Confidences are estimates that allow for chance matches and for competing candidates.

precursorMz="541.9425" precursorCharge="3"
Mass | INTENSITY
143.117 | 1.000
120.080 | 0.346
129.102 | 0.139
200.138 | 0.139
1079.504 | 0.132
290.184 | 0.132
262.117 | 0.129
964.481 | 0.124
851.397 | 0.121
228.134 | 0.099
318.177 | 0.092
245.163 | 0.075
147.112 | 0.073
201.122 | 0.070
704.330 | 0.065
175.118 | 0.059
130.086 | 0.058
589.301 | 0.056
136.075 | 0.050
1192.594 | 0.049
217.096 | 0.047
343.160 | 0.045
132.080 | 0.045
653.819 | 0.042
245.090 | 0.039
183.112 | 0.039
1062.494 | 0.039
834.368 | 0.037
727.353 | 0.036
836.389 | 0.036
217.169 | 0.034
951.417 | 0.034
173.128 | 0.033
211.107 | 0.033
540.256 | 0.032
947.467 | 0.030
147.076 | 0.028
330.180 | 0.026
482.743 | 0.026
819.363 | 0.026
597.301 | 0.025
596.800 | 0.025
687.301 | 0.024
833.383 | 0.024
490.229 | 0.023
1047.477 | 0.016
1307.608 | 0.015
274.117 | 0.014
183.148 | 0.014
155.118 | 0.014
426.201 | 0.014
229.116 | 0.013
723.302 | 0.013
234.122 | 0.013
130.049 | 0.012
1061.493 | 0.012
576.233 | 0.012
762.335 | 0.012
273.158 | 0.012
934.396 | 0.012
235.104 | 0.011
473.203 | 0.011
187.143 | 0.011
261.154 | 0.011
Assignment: [Carbamidomethyl]-IFNLDLFDRDGNK
Confidence in the match: 90%
Close rivals: none close
Mass error: +0.2 ppm
Matched intensity: 79%
Protein: Uncharacterized protein (PHATR_46917, B5Y470)
Protein positions: 38-50
Species: Phaeodactylum tricornutum
Observed mass: 1622.806 Da
Stretches of unproven order: R9-D10
Interpreted peaks: 143.12 is a1, 120.08 is immonium F, 129.10 is y1-H2O, 200.14 is internal-NL-CO, 1079.50 is y9, 290.18 is a2, 262.12 is internal-FN, 964.48 is y8, 851.40 is y7, 228.13 is internal-NL, 318.18 is b2, 147.11 is y1, 201.12 is internal-LD-CO, 704.33 is y6, 130.09 is y1-NH3, 589.30 is y5, 1192.59 is y10, 343.16 is internal-NLD, 653.82 is b10(2+), 834.37 is y7-NH3, 727.35 is y12(2+), 540.26 is y9(2+), 482.74 is y8(2+), 597.30 is y10(2+)+i, 596.80 is y10(2+), 687.30 is y6-NH3, 833.38 is y7-H2O, 490.23 is internal-FNLD, 426.20 is y7(2+), 229.12 is internal-LD, 234.12 is internal-FN-CO, 1061.49 is y9-H2O, 261.15 is y2

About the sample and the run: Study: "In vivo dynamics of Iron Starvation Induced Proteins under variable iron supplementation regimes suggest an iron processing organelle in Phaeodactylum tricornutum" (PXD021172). Derived from Phaeodactylum tricornutum. Conditions of this sample: material: cells. Enzymatic digestion was performed using trypsin. The mass spectrometer was Q Exactive Plus.